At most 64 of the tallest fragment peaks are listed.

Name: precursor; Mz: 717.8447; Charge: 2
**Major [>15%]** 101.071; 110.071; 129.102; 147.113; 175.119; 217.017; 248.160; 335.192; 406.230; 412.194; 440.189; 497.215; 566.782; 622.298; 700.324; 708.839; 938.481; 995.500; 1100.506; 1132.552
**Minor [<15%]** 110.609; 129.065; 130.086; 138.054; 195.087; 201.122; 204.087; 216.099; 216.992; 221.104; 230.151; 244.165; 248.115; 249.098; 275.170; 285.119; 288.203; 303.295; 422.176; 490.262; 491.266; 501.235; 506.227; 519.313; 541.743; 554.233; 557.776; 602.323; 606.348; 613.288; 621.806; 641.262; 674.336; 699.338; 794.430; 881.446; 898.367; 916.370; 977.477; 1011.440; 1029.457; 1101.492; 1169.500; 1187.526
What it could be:
1. SSQHGGSSTSLASTK, 99%
PTMs: none
Formula: C56H95N19O25
Calculated monoisotopic mass: 1433.6746 Da
Precursor mass error: +0.1 ppm
Matched intensity: 78%
Cleavages seen: 12 of 14
Neutral mass: 1433.675 Da
Residues whose order the peaks leave open: S2-Q3, S8-T9
What each peak is:
mz,ion
147.113,y1
248.160,y2
335.192,y3
406.230,y4
519.313,y5
606.348,y6
794.430,y8
881.446,y9
938.481,y10
995.500,y11
1132.552,y12
566.782,y12++
674.336,y14++
440.189,b4
497.215,b5
554.233,b6
641.262,b7
916.370,b10
1029.457,b11
1100.506,b12
1187.526,b13
129.102,y1-H2O
130.086,y1-NH3
230.151,y2-H2O
977.477,y11-H2O
557.776,y12-H2O++
621.806,y13-H2O++
622.298,y13-NH3++
285.119,b3-H2O
422.176,b4-H2O
898.367,b10-H2O
1011.440,b11-H2O
506.227,b11-H2O++
541.743,b12-H2O++
412.194,a4
708.839,p-H2O++
195.087,internal-HG
201.122,internal-SL
216.099,internal-SQ
101.071,immonium Q
110.071,immonium H

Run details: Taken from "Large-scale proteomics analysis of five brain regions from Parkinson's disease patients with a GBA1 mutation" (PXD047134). Sampled organism(s): Homo sapiens. Experimental condition: material: brain tissue; clinical group: idiopathic Parkinson's disease. The proteins had been digested by trypsin. The peptide ions were fragmented by HCD; the mass spectrometer was Q Exactive HF.